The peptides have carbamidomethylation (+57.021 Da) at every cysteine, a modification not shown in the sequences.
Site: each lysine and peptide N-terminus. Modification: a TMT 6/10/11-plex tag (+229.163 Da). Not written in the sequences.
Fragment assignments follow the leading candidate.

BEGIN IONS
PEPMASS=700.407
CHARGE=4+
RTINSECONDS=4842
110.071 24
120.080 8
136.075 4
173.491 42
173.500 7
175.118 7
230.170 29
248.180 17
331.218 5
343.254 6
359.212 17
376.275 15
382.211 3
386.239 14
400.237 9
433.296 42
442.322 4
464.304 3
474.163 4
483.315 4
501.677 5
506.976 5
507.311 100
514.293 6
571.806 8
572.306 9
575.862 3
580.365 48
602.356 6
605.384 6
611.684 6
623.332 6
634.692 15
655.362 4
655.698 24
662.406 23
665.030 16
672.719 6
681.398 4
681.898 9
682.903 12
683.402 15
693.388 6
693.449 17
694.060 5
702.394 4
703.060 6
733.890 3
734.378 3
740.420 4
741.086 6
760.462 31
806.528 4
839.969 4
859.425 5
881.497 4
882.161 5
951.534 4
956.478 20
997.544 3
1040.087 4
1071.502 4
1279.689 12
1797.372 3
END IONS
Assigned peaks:
376.275  y1 +K
433.296  y2 +G
580.365  y3 +F
693.449  y4 +L
806.528  y5 +L
1279.689  y9
359.212  b1 +E
760.462  b7++
507.311  b7+++
611.684  b10+++ +PSE
665.030  b11+++ +C
740.420  b13+++ +LL
331.218  a1
474.163  internal PSEC
110.071  Imm-H
120.080  Imm-F
230.170  cleaved tag
Matches: {"EPHKKPDPSECLLFGK": 0.99}
Modifications: only the fixed ones
Molecular formula: C116[13C]16H212N26[15N]4O33S
Backbone bonds with an ion: 8 of 15
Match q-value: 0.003
Source protein: Branched-chain-amino-acid aminotransferase, mitochondrial (BCAT2, A0A8D1P2D0)
Protein positions: 249-264
Taxon: Sus scrofa
Further peaks fit a co-eluting peptide: IVYGHLDDPANQEIER/3 at m/z 700.03, with y1 175.118, b2 442.322, b3 605.384, b4 662.406, y7 859.425, y8 956.478, y9 1071.502

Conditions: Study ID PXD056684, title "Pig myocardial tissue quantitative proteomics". The analysed material came from Sus scrofa domesticus. Conditions of this sample: strain: Large White; material: myocardial tissue. Digested with trypsin. Acquisition details: instrument Orbitrap Fusion, fragmentation HCD.